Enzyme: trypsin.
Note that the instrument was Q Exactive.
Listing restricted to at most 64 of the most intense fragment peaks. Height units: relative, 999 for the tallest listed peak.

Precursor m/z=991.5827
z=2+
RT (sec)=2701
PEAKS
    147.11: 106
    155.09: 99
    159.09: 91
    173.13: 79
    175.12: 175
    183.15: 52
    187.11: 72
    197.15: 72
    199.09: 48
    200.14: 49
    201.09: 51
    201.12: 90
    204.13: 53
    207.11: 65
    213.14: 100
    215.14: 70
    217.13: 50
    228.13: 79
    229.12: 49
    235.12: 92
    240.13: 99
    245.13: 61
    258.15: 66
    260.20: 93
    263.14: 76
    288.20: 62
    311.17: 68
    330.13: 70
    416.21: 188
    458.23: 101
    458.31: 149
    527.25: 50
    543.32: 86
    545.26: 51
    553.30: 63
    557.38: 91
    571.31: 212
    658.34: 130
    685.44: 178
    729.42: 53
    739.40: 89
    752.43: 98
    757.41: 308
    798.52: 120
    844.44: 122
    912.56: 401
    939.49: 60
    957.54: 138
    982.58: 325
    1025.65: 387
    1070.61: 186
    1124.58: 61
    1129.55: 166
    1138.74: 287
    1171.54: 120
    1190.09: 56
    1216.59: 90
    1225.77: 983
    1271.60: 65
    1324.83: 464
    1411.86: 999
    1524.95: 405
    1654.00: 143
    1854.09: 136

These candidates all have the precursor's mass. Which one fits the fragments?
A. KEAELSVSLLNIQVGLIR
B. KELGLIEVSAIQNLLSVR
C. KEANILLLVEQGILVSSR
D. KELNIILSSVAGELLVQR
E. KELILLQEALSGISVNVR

Final answer: A, KEAELSVSLLNIQVGLIR.

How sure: firm
Fragment ions:
- 1411.86: y13
- 1225.77: y11
- 1324.83: y12
- 1524.95: y14
- 912.56: y8
- 1025.65: y9
- 982.58: p-H2O^2+
- 757.41: b7
- 1138.74: y10
- 571.31: b5
- 1070.61: b10
- 685.44: y6
- 175.12: y1
- 458.31: y4
- 1654.00: y15
- 957.54: b9
- 1854.09: y17
- 658.34: b6
- 844.44: b8
- 798.52: y7
- 458.23: b4
- 240.13: b2-H2O
- 557.38: y5
- 201.12: internal LS
- 739.40: b7-H2O
- 543.32: a5
- 228.13: internal LN
- 173.13: internal LS-CO
- 330.13: internal EAE
- 311.17: b3-H2O
- 258.15: b2
- 553.30: b5-H2O
- 288.20: y2
- 729.42: a7
- 201.09: internal EA
- 200.14: internal LN-CO